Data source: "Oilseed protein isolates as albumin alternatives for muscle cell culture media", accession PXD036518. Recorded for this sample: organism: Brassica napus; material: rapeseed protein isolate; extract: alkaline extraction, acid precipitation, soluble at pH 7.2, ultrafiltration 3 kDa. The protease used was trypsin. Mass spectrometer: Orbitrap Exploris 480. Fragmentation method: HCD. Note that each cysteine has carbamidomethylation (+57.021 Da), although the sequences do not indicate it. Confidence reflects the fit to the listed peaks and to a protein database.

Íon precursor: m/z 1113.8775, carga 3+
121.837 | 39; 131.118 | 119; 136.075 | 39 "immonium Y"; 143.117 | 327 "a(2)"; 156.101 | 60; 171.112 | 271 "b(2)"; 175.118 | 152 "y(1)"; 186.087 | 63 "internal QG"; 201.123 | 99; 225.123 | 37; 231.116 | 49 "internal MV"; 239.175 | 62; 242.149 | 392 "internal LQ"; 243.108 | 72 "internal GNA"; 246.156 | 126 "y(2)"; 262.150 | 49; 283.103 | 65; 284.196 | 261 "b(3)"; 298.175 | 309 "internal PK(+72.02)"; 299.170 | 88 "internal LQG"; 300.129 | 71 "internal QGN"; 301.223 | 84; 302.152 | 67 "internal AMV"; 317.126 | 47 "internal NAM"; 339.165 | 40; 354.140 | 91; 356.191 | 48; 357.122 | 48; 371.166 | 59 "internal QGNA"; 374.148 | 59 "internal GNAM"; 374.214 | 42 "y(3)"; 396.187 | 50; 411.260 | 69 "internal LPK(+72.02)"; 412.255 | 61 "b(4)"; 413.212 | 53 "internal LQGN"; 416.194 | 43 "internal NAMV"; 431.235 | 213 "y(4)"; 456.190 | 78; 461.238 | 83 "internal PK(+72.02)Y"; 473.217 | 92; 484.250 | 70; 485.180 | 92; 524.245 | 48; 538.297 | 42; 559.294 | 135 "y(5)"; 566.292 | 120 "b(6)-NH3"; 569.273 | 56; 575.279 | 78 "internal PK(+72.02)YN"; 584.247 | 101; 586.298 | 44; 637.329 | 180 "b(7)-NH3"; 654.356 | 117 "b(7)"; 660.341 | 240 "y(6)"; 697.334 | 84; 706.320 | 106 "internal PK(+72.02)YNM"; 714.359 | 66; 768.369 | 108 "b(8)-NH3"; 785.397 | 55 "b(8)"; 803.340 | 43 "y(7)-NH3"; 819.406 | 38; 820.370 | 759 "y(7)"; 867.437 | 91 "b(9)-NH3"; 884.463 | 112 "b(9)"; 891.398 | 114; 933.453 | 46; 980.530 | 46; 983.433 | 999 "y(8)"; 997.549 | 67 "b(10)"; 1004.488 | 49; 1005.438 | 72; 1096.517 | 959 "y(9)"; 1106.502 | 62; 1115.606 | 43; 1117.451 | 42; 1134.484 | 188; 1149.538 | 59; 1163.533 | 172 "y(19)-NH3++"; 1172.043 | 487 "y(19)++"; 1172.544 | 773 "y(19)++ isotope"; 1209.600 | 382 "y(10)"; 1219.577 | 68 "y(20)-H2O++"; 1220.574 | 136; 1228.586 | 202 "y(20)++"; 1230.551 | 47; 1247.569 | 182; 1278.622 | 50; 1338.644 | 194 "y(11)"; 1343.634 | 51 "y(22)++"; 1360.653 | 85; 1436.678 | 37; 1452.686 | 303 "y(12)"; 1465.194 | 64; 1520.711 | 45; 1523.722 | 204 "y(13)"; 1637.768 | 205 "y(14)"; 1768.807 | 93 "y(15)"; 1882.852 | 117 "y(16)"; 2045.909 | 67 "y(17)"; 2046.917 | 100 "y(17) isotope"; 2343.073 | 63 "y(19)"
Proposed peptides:
- GILQGNAMVLPK(+72.02)YNMNANEILYCTQGQAR - leaning